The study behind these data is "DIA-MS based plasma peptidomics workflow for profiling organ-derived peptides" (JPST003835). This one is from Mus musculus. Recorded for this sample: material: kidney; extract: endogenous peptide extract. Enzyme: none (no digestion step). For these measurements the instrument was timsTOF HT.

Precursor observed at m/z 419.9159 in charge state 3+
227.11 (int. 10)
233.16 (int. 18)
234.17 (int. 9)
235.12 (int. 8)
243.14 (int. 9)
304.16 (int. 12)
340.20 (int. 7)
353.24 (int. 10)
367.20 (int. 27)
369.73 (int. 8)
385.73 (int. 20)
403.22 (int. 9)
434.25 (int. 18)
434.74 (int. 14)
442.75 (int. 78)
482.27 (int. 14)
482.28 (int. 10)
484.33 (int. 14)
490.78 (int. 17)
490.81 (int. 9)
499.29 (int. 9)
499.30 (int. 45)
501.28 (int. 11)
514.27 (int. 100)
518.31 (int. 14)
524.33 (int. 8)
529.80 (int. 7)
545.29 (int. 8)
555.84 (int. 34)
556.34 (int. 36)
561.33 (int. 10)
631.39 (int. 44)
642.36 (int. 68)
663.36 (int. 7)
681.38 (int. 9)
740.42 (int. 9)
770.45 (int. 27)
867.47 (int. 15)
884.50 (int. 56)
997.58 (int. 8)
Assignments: [(367.20, "y3 +YGK"), (514.27, "y4 +F"), (642.36, "y5 +K"), (770.45, "y6 +K"), (385.73, "y6++"), (884.50, "y7 +N"), (442.75, "y7++"), (997.58, "y8 +L"), (499.30, "y8++"), (555.84, "y9++ +L"), (867.47, "y7-NH3"), (490.78, "y8-NH3++"), (233.16, "a2"), (243.14, "internal NK"), (484.33, "internal LNKK"), (518.31, "internal NKKF"), (556.34, "y9++ M+1")]
Possible peptides:
1) FLLNKKFYGK (0.99)
Error: -1.8 ppm; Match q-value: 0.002; Observed mass: 1256.726 Da; Order taken from the database: Y8-K10